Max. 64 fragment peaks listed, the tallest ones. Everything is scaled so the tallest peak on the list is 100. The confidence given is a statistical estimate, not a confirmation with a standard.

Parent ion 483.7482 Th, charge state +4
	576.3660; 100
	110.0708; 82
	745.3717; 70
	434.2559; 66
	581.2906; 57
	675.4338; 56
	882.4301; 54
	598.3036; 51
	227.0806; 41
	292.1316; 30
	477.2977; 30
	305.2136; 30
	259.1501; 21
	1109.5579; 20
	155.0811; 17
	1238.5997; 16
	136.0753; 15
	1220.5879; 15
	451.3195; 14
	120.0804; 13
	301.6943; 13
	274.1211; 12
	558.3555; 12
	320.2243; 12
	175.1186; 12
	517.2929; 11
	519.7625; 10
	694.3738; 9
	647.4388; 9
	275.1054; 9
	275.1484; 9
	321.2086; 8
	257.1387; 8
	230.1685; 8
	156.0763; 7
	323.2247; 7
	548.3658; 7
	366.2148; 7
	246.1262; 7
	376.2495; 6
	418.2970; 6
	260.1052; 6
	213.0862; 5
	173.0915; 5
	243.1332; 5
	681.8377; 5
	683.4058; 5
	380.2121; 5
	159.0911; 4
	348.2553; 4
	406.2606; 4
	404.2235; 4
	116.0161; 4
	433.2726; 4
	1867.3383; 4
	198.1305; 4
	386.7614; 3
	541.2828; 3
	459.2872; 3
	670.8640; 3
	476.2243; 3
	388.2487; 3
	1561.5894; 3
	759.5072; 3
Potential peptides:
1. (tmtpro)-EM(ox)LEAGVHFGHQTR (99%)
Mods: a TMTpro tag on the N-terminus and oxidation on M2; Formula: C77[13C]7H131N23[15N]2O25S; Precursor mass error: -0.4 ppm; Intensity explained: 49%; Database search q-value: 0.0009; Order not shown by the fragments: G6-V7, Q12-T13
Labelled peaks:
m/z 110.07: immonium H
m/z 120.08: immonium F
m/z 175.12: y1
m/z 243.13: int LE
m/z 305.21: whole tag
m/z 404.22: y3
m/z 406.26: a1
m/z 434.26: b1
m/z 517.29: b2-CH4SO
m/z 519.76: y9++
m/z 541.28: y4
m/z 581.29: b2
m/z 598.30: y5
m/z 694.37: b3
m/z 745.37: y6
m/z 882.43: y7
m/z 1109.56: y10
m/z 1220.59: y11-H2O
m/z 1238.60: y11

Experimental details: Digestion of the proteins employed trypsin. These spectra were measured on Orbitrap Exploris 480. Processing: isotope clusters collapsed and converted to charge 1; other peaks left as measured.